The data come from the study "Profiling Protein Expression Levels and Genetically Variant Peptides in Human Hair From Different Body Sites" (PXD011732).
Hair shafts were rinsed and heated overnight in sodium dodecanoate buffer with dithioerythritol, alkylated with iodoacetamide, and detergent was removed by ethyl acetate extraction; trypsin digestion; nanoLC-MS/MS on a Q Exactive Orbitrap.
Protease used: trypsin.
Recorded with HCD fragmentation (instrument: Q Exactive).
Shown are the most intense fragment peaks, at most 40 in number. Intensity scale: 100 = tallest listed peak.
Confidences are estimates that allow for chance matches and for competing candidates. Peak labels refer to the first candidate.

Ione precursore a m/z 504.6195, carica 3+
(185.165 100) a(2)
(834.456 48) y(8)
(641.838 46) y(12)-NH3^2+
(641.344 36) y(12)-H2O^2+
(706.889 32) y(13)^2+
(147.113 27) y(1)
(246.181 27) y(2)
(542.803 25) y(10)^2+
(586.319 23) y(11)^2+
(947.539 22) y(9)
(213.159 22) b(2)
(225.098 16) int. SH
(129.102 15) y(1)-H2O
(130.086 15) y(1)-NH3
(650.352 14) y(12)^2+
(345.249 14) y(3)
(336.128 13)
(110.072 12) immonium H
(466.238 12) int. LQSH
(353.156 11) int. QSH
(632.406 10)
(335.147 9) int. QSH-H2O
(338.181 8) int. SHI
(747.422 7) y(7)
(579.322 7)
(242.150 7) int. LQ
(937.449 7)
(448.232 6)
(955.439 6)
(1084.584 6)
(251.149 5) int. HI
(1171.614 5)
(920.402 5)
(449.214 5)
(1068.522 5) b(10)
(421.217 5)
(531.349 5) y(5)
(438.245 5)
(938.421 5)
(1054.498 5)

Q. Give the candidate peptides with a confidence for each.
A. VLQSHISDTSVVVK
Chance of being right: 99%
Other candidates: -

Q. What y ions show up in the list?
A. y1, y2, y3, y5, y7, y8, y9, y10, y11, y12 and y13.

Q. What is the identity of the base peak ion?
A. The ion a(2) accounts for m/z 185.165: the first 2 residues (VL), charge 1+, minus CO.

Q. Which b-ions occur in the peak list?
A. b2 and b10.

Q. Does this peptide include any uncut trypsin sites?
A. Zero missed sites.